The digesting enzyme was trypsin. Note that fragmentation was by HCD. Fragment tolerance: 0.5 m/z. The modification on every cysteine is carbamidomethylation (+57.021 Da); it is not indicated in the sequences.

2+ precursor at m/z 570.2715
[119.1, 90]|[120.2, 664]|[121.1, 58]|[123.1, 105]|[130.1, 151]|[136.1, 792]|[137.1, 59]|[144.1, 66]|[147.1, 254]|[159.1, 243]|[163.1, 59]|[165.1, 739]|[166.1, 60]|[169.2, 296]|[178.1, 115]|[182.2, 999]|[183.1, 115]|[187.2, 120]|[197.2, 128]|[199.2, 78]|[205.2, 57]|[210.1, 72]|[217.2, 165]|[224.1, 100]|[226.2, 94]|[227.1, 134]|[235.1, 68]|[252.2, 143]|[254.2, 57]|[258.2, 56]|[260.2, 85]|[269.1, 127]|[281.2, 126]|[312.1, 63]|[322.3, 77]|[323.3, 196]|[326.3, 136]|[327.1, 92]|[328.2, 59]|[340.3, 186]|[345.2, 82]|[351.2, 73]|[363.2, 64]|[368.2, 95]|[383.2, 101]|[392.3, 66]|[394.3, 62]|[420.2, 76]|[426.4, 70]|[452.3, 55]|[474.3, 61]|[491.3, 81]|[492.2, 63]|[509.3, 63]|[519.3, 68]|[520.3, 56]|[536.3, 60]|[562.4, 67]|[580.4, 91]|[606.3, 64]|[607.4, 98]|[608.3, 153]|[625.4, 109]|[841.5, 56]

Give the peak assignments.
y1+ +Y 182.2; y2+ +V 281.2; b3+ +NGP 269.1; b7+ 625.4; y1-NH3+ 165.1; b3-NH3+ 252.2; b4-NH3+ 351.2; b6-H2O+ 536.3; b7-H2O+ 607.4; b7-NH3+ 608.3; b9-H2O+ 841.5; a2+ 144.1; a4+ 340.3; y3+ or b4+ 368.2; imm F 120.2; imm Y 136.1

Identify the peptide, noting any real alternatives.
NGPVEGAFSVY, 99%

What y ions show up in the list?
y1 and y2.

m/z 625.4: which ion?
The annotation at m/z 625.4 is b7+, which stands for the first 7 residues (NGPVEGA), charge 1+.

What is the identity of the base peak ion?
The annotation at m/z 182.2 is y1+, which stands for the last residue (Y), charge 1+.

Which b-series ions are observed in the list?
b3 and b7.